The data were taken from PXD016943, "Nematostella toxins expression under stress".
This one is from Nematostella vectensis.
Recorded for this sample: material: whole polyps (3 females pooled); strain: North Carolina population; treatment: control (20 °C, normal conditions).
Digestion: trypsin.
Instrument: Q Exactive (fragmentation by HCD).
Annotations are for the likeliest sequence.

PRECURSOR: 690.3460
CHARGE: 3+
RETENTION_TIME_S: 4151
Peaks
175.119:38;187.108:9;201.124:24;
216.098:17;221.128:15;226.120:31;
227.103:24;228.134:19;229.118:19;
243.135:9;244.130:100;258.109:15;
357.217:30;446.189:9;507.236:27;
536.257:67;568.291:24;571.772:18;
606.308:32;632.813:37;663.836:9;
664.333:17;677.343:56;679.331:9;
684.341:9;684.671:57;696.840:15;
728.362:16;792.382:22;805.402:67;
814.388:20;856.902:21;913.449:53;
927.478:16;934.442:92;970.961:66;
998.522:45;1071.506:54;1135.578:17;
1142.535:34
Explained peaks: 175.119 (y1) | 507.236 (y4) | 606.308 (y5) | 677.343 (y6) | 805.402 (y7) | 934.442 (y8) | 1071.506 (y9) | 536.257 (y9²⁺) | 1142.535 (y10) | 571.772 (y10²⁺) | 663.836 (y12²⁺) | 792.382 (y14²⁺) | 856.902 (y15²⁺) | 913.449 (y16²⁺) | 970.961 (y17²⁺) | 244.130 (b2) | 357.217 (b3) | 814.388 (b7) | 927.478 (b8) | 998.522 (b9) | 1135.578 (b10) | 568.291 (b10²⁺) | 632.813 (b11²⁺) | 696.840 (b12²⁺) | 226.120 (b2-H2O) | 227.103 (b2-NH3) | 684.341 (p-H2O³⁺) | 684.671 (p-NH3³⁺) | 201.124 (int DL-CO) | 229.118 (int DL) | 243.135 (int LE) | 258.109 (int EQ)
Matches: {"KDLEEQALAHEQAVNSMR": 0.99}
Chemical formula: C85H141N27O31S
Precursor error: +7.4 ppm
Protein: Myosin motor domain-containing protein (NEMVEDRAFT_v1g60683, A7RUF8)
Location: 458-475
Species: Nematostella vectensis
Observed mass: 2068.016 Da
Order not shown by the fragments: E5-Q6, N15-M17